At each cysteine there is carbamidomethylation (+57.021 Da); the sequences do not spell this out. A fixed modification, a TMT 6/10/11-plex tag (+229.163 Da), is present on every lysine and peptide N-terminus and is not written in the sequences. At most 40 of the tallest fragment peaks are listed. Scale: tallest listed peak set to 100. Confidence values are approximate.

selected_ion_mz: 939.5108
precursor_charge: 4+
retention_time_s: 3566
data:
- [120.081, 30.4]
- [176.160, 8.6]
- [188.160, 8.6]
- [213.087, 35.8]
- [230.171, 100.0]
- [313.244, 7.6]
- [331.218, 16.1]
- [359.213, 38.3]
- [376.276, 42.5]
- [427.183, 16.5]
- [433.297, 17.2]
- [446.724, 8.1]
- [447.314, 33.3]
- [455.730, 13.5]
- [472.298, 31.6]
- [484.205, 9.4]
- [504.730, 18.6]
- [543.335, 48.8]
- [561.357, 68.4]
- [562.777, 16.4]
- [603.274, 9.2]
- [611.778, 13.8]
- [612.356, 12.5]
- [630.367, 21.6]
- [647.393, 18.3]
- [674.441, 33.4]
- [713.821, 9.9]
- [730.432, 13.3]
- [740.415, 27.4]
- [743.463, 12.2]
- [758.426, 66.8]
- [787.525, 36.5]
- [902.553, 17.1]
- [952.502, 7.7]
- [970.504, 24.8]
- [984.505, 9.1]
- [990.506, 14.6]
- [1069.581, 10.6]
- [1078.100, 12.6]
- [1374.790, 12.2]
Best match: ELASQPDVDGFLVGGASLKPEFVDIINAK + a calcium ion in place of two protons (+37.947 Da) (site open) (confidence 90%)
Peak labels: 376.276 -> y1, 447.314 -> y2, 561.357 -> y3, 674.441 -> y4, 787.525 -> y5, 902.553 -> y6, 1078.100 -> y16++, 359.213 -> b1, 472.298 -> b2, 543.335 -> b3, 630.367 -> b4, 758.426 -> b5, 970.504 -> b7, 1069.581 -> b8, 612.356 -> b4-H2O, 740.415 -> b5-H2O, 952.502 -> b7-H2O, 331.218 -> a1, 730.432 -> a5, 213.087 -> internal PD, 427.183 -> internal PDVD, 484.205 -> internal PDVDG, 120.081 -> F immonium, 230.171 -> cleaved tag

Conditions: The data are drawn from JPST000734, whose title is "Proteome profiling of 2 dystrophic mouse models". The sample was sourced from Mus musculus. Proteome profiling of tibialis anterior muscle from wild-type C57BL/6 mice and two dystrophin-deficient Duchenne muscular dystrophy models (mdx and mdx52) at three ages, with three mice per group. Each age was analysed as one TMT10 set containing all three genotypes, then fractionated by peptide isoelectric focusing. Sample conditions: strain: C57BL/6 background; material: tibialis anterior muscle; health: mixed: healthy and Duchenne muscular dystrophy models; time: 16 weeks of age; multiplexed genotypes: wild type, mdx, mdx52 (3 mice each); fraction: IEF fraction 72. Peptides were produced with trypsin as the protease. Note that the data were acquired on Q Exactive with HCD fragmentation.